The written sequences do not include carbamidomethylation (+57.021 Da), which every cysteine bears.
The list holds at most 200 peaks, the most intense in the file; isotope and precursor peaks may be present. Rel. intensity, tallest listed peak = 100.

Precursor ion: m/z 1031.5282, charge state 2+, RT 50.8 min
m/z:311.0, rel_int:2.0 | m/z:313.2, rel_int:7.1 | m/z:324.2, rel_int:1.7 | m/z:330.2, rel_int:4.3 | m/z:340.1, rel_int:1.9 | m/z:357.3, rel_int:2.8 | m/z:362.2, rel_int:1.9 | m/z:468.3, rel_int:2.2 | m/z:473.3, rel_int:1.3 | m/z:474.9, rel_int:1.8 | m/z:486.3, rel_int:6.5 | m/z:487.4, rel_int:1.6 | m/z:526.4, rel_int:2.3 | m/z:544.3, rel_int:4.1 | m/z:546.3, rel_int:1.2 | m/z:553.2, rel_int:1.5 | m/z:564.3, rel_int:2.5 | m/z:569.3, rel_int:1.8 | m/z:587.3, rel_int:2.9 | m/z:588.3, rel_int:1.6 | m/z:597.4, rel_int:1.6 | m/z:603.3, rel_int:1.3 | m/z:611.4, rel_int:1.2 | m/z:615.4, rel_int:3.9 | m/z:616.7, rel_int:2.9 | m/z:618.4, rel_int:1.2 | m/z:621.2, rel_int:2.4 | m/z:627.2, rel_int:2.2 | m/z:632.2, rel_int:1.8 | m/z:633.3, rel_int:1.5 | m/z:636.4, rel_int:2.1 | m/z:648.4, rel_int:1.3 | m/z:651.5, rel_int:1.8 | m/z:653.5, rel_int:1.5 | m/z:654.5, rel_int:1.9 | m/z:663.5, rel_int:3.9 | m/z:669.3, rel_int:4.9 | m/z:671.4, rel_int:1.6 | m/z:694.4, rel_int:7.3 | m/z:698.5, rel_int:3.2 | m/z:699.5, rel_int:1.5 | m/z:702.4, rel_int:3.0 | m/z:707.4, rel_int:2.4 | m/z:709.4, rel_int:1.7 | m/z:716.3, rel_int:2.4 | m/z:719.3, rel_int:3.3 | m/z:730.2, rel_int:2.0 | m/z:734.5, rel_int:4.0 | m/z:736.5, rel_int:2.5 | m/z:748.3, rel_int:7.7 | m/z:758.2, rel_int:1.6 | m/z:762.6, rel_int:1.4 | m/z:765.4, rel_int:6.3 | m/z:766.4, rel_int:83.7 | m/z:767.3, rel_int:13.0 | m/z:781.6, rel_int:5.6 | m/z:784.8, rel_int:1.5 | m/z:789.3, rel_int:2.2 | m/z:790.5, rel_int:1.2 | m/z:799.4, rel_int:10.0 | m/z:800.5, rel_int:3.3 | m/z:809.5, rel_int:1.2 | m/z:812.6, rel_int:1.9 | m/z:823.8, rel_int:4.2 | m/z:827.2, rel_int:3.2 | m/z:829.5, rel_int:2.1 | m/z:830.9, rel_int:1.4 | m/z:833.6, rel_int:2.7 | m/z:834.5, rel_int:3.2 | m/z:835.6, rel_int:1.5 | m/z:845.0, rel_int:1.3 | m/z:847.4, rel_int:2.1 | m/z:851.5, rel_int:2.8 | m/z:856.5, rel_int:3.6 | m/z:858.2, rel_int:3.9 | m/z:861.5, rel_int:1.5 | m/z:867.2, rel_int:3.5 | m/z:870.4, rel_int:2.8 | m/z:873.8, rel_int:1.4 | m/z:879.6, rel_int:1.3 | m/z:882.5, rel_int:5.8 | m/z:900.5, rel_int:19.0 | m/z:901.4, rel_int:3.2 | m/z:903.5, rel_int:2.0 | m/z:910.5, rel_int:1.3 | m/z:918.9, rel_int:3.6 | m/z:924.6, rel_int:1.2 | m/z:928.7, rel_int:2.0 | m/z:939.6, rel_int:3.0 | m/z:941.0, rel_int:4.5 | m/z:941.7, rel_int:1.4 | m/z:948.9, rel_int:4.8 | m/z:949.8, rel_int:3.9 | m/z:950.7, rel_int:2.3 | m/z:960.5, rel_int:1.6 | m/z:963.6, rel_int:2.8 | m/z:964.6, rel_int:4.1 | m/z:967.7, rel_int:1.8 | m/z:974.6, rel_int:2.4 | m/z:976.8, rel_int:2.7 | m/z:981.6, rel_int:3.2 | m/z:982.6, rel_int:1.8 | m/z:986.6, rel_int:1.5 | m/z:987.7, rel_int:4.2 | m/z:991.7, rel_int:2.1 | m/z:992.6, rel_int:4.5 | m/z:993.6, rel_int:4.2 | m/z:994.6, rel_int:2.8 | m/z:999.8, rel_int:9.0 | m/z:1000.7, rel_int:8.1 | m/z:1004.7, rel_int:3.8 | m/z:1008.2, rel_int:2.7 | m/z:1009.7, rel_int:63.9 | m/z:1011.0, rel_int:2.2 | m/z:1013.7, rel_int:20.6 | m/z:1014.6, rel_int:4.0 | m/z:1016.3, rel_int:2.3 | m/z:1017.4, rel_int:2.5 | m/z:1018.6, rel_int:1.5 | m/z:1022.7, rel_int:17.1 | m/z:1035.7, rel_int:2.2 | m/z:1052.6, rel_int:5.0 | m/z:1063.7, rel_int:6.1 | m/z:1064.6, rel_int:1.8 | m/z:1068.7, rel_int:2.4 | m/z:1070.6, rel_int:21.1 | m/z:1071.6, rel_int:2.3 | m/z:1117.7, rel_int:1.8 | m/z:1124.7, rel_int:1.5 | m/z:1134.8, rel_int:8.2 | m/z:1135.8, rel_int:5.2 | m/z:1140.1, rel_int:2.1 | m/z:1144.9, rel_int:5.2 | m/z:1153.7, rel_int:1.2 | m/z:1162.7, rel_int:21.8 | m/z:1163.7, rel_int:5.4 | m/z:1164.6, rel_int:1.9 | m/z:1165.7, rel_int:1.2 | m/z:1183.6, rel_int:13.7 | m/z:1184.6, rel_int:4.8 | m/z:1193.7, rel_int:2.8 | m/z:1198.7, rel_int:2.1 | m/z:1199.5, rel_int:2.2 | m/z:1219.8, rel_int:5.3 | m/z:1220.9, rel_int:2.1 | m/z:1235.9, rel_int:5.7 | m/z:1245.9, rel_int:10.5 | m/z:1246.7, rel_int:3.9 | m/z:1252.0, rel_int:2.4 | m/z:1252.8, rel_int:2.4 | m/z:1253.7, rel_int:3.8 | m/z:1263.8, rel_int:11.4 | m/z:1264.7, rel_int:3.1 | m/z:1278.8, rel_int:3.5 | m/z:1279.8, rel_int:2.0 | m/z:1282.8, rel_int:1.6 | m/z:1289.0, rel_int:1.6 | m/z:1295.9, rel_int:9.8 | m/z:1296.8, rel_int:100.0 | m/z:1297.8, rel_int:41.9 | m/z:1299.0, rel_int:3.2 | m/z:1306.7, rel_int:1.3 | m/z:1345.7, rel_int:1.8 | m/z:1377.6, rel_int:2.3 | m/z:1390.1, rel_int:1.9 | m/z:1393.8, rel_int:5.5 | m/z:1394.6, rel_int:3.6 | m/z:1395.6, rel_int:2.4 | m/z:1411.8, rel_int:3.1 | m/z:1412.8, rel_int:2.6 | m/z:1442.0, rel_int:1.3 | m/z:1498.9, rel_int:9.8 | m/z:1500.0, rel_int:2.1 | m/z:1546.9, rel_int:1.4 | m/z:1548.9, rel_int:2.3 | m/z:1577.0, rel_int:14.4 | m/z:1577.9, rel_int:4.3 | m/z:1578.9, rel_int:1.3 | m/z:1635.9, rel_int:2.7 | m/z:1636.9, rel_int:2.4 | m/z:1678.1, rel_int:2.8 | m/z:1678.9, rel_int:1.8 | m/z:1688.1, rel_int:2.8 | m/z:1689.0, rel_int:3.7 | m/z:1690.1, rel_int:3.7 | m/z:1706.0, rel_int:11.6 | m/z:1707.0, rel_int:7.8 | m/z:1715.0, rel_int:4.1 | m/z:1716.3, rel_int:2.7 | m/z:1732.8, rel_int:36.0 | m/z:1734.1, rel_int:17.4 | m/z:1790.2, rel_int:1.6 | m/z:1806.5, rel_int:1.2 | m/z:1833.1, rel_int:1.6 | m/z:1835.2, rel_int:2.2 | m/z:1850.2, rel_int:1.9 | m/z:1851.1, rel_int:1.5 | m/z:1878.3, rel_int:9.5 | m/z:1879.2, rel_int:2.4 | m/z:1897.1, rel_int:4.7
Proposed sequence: YR[+10.0083]PHSDIIAVTPSEETAR[+10.0083] [99%]
Chemical formula: C76[13C]12H140N18[15N]8O30
Matched intensity: 55%
Bonds covered: 14 of 17
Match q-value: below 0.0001
Protein: Pyruvate kinase (pyk, Q99TG5)
Species: Staphylococcus aureus
Observed mass: 2061.042 Da
Stretches of unproven order: Y1-R2, T16-R18
What each peak is: 1296.8 = y12 | 766.4 = b6 | 1297.8 = y12 iso1 | 1732.8 = y16 | 1162.7 = b10 | 1070.6 = y10 | 900.5 = y8 | 1022.7 = prec-H2O 2+ | 1577.0 = b14 | 1183.6 = y11 | 767.3 = b6 iso1 | 1706.0 = b15 | 1263.8 = b11 | 1245.9 = b11-H2O | 799.4 = y7 | 1498.9 = y14 | 999.8 = y9 | 1134.8 = a10 | 1707.0 = b15 iso1 | 748.3 = b6-H2O | 313.2 = b2-NH3 | 486.3 = y4 | 1063.7 = b9 | 882.5 = y8-H2O | 1393.8 = y13-H2O | 1163.7 = b10 iso1 | 1052.6 = y10-H2O | 1184.6 = y11 iso1 | 992.6 = b8 | 330.2 = b2 | 1577.9 = b14 iso1 | 1715.0 = y16-H2O | 964.6 = a8 | 615.4 = y5 | 1278.8 = y12-H2O | 800.5 = y7 iso1 | 901.4 = y8 iso1 | 981.6 = y9-H2O | 1264.7 = b11 iso1 | 1411.8 = y13 | 702.4 = y6 | 851.5 = a7 | 357.3 = y3 | 1635.9 = y15 | 1412.8 = y13 iso1 | 564.3 = b4 | 974.6 = b8-H2O | 1636.9 = y15 iso1 | 1071.6 = y10 iso1 | 468.3 = y4-H2O | 1500.0 = y14 iso1 | 1064.6 = b9 iso1 | 487.4 = y4 iso1

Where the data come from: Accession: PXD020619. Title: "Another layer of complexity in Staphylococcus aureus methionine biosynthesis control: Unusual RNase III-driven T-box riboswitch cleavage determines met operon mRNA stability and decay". Sample source (organism): Staphylococcus aureus subsp. aureus str. Newman. The digest was prepared with trypsin. Fragmentation was carried out by CID. Fragment tolerance: 0.5 m/z.